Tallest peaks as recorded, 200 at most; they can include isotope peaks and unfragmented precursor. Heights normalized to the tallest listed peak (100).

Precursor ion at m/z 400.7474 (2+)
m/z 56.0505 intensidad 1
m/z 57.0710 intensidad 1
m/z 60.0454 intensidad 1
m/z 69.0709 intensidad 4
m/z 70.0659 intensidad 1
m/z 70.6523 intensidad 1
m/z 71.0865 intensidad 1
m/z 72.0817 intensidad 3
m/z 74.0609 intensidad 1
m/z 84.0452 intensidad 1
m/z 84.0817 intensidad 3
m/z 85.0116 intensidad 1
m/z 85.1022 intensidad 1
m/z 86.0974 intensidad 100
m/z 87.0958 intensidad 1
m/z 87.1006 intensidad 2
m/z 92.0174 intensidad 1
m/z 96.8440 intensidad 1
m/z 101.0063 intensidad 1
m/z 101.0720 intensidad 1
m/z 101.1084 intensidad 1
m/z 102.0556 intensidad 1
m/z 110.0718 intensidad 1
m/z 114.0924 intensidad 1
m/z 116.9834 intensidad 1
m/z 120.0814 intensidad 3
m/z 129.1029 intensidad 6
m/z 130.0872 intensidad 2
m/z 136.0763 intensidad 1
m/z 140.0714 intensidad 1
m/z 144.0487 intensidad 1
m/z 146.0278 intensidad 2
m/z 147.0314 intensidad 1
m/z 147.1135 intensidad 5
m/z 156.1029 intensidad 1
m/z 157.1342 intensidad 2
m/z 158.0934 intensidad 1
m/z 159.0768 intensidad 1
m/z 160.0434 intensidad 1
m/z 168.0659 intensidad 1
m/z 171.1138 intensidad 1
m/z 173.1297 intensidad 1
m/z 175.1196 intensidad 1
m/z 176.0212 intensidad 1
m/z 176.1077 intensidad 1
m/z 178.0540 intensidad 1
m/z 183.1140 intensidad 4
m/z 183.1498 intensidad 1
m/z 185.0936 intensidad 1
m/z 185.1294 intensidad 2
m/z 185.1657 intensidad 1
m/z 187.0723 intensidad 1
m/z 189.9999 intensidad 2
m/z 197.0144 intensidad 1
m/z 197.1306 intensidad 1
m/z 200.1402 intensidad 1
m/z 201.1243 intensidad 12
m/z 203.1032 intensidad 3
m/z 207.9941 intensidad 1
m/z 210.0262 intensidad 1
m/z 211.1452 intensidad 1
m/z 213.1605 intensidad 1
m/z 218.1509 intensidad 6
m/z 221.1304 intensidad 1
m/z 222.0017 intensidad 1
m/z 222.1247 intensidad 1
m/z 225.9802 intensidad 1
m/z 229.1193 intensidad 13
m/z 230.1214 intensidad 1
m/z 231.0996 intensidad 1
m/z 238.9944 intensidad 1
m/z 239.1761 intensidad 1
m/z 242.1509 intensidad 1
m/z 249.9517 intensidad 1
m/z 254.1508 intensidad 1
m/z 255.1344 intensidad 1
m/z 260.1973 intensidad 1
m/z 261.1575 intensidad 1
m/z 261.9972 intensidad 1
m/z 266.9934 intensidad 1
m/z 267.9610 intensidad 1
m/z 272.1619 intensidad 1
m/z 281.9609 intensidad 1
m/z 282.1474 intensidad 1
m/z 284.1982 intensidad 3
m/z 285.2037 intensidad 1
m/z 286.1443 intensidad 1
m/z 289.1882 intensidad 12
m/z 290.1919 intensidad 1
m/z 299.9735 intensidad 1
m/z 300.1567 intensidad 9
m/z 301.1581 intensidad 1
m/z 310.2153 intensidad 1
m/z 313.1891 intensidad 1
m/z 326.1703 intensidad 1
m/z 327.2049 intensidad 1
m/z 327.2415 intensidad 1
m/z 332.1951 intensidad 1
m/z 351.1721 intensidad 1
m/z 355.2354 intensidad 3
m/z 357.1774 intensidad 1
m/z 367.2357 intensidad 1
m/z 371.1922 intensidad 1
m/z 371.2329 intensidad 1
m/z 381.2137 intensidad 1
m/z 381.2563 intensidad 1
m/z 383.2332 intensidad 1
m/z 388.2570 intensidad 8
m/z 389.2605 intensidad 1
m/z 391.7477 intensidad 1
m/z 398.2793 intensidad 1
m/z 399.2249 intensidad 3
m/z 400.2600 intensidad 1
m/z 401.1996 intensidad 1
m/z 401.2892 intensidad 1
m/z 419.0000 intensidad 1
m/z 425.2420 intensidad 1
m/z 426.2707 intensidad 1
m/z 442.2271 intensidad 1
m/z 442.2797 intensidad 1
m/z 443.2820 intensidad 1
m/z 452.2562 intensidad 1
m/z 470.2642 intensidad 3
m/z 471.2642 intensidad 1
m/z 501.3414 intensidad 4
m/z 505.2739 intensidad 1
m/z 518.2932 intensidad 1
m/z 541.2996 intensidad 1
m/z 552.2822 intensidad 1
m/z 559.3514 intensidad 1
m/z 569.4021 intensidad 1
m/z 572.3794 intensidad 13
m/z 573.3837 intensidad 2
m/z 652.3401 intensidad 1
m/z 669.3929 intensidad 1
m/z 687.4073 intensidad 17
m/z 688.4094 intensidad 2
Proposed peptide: IDALVAAK
Assignment confidence: 0.98
Modified residues: none; Molecular formula: C36H65N9O11; Theoretical neutral mass: 799.4804 Da; Precursor error: -0.1 ppm; Matched intensity: 79%; Bond coverage: 7 of 7; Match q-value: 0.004; Precursor neutral mass: 799.480 Da
Peak identities:
147.1135: y1 +K
218.1509: y2 +A
289.1882: y3 +A
388.2570: y4 +V
501.3414: y5 +L
572.3794: y6 +A
687.4073: y7 +D
229.1193: b2 +ID
300.1567: b3 +A
129.1029: y1-H2O
130.0872: y1-NH3
200.1402: y2-H2O
371.2329: y4-NH3
669.3929: y7-H2O
282.1474: b3-H2O
201.1243: a2
272.1619: a3
391.7477: prec-H2O 2+
157.1342: internal AL-CO
159.0768: internal DA-CO
171.1138: internal VA
185.1294: internal AL
185.1657: internal LV-CO
187.0723: internal DA
213.1605: internal LV
242.1509: internal VAA
284.1982: internal ALV
355.2354: internal ALVA
399.2249: internal DALV
72.0817: Imm-V
84.0817: Imm-K-NH3
86.0974: Imm-L/I
101.1084: Imm-K
87.1006: Imm-L/I 13C
230.1214: b2 13C
285.2037: internal ALV 13C
290.1919: y3 13C
301.1581: b3 13C
389.2605: y4 13C
573.3837: y6 13C
688.4094: y7 13C

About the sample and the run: For digestion, trypsin was used. The peptides were measured on Q Exactive.